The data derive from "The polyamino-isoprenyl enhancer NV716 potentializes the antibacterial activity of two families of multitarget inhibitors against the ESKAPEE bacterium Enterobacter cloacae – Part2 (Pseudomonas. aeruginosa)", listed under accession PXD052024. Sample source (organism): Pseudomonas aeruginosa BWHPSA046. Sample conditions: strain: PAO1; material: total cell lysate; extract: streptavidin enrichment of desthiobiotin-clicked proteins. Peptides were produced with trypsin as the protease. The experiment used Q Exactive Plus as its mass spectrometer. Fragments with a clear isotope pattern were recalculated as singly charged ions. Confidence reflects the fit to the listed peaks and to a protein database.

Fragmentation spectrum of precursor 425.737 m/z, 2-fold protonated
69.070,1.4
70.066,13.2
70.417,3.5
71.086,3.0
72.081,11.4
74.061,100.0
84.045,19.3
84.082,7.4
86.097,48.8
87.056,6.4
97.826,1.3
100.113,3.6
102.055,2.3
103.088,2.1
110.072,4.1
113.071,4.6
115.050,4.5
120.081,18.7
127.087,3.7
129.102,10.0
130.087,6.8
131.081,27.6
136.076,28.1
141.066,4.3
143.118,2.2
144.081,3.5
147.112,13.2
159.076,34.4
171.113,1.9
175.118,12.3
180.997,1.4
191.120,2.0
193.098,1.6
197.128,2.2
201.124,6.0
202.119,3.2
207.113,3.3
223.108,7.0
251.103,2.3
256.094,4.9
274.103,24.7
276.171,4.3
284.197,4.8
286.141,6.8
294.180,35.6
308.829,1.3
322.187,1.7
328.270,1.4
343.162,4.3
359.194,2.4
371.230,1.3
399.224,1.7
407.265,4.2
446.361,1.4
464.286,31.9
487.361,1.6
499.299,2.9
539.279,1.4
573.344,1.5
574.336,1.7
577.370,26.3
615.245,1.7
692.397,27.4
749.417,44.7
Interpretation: TGDIGLFK, firm
Modified residues: none | Explained intensity: 74% | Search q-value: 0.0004 | From protein: Alanine--tRNA ligase (alaS, Q9I553) | Species: Pseudomonas aeruginosa | Observed mass: 849.459 Da | Residues whose order the peaks leave open: none
Assigned peaks:
a1: 74.061
immonium K-17: 84.082
immonium L/I: 86.097
immonium F: 120.081
y1-18: 129.102
y1-17: 130.087
a2: 131.081
b2-18: 141.066
int. IG-28: 143.118
y1: 147.112
b2: 159.076
int. IG: 171.113
b3-18: 256.094
b3: 274.103
y2-18: 276.171
int. IGL: 284.197
int. GDI: 286.141
y2: 294.180
int. GDIG: 343.162
int. DIGL: 399.224
y3: 407.265
y4: 464.286
b6-18: 539.279
y5: 577.370
y6: 692.397
y7: 749.417